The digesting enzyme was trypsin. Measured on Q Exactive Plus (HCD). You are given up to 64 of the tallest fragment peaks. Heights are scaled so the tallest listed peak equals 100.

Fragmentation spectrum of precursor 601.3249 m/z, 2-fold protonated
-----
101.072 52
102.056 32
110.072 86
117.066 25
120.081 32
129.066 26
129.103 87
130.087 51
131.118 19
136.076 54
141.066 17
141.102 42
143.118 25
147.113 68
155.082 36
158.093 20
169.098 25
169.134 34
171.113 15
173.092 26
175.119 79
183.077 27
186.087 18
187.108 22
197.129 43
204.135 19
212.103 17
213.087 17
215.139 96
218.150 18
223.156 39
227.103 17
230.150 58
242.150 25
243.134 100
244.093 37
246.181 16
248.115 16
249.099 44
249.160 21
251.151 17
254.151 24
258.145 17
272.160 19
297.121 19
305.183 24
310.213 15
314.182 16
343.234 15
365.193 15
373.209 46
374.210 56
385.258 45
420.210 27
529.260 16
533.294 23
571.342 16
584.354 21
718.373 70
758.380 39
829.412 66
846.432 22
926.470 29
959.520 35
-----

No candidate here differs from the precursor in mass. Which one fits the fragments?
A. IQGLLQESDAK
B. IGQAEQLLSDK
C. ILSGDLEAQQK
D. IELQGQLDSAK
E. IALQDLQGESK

Best fit: D
The counts of b and y ions that match are 4 for A, 2 for B, 1 for C, 9 for D and 2 for E.

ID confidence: secure, 99%
Fragment matches: 101.072 immonium Q, 102.056 immonium E, 129.103 y1-H2O, 130.087 y1-NH3, 147.113 y1, 215.139 a2, 218.150 y2, 243.134 b2, 258.145 y5-H2O²⁺, 305.183 y3, 420.210 y4, 533.294 y5, 718.373 y7, 829.412 y8-NH3, 846.432 y8, 959.520 y9